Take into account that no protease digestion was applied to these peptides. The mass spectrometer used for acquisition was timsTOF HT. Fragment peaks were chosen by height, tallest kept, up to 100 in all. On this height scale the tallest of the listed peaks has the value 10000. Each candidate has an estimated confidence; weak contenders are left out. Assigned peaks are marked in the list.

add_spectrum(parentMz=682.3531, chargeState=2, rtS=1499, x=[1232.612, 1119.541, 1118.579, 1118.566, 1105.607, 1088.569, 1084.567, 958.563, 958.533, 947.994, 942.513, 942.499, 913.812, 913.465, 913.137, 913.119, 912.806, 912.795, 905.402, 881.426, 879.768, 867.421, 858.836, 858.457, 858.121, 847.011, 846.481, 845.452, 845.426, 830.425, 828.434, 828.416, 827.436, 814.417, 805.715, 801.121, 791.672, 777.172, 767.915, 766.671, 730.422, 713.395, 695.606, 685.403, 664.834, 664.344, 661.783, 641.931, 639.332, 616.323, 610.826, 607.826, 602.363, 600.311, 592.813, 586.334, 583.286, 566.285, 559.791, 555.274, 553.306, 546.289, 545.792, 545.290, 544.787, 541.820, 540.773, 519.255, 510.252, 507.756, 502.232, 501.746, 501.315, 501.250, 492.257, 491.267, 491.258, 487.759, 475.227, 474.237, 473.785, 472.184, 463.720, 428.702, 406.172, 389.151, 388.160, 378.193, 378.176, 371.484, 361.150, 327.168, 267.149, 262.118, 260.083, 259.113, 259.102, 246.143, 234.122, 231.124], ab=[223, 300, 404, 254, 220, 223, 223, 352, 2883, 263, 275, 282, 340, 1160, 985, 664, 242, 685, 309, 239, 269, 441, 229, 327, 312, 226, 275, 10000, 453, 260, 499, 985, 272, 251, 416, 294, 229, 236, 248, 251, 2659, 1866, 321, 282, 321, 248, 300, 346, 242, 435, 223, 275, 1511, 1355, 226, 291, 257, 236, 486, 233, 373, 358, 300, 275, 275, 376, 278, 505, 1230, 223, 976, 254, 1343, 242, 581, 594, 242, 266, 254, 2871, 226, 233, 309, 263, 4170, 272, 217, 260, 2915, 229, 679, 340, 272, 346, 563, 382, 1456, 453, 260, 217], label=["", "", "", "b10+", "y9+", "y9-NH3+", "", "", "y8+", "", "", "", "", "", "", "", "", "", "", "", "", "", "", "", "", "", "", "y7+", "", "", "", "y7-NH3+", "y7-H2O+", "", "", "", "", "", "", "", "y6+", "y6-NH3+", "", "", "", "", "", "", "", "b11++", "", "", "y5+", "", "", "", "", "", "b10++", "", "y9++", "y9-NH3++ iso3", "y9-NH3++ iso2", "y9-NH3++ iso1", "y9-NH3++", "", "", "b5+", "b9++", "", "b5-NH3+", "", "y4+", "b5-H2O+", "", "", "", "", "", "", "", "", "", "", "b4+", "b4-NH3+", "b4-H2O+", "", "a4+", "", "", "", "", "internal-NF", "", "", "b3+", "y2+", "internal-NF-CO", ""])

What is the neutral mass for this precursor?
A neutral mass of 1362.692 Da follows from (m/z − 1.00728) × 2.

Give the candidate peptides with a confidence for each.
{"SGNFIDQTRVLN": "almost certain, 99%"}

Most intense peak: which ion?
At m/z 845.452 the ion is y7+, which denotes the last 7 residues (DQTRVLN), charge 1+.

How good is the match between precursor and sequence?
m/z (calc) = 682.3519; error = +1.8 ppm.